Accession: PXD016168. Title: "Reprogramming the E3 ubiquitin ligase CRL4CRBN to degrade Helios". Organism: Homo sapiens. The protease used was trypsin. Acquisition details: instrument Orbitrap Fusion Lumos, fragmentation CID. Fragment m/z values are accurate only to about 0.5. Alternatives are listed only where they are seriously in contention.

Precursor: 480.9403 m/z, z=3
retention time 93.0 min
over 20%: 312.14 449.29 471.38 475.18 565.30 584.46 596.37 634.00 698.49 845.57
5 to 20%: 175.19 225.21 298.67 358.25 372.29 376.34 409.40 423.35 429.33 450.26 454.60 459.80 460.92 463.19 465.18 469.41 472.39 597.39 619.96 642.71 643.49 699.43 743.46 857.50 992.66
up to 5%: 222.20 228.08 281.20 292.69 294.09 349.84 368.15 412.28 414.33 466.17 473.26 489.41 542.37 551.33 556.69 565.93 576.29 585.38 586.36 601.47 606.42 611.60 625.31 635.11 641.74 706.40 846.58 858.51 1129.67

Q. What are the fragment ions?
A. 175.19 is y1 | 312.14 is y2 | 449.29 is y3 | 225.21 is y3(2+) | 596.37 is y4 | 298.67 is y4(2+) | 743.46 is y5 | 372.29 is y5(2+) | 857.50 is y6 | 429.33 is y6(2+) | 542.37 is y8(2+) | 358.25 is b1 | 471.38 is b2 | 584.46 is b3 | 698.49 is b4 | 349.84 is b4(2+) | 845.57 is b5 | 423.35 is b5(2+) | 992.66 is b6 | 1129.67 is b7 | 565.30 is b7(2+) | 634.00 is b8(2+) | 414.33 is b5-H2O(2+) | 475.18 is precursor-H2O(3+) | 450.26 is y3+i | 472.39 is b2+i | 585.38 is b3+i | 597.39 is y4+i | 699.43 is b4+i | 846.58 is b5+i | 858.51 is y6+i

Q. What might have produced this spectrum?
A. [TMT6plex]-QILNFFHHR
Confidence: 0.99

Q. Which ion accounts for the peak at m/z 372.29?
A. m/z 372.29 is y5(2+): the last 5 residues (FFHHR), charge 2+.

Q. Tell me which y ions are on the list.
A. y1, y2, y3, y4, y5, y6 and y8.

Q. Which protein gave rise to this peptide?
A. RAB7A-interacting MON1-CCZ1 complex subunit 1 (RIMOC1, A6NDU8), residues 284 to 292.

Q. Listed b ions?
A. b1, b2, b3, b4, b5, b6, b7 and b8.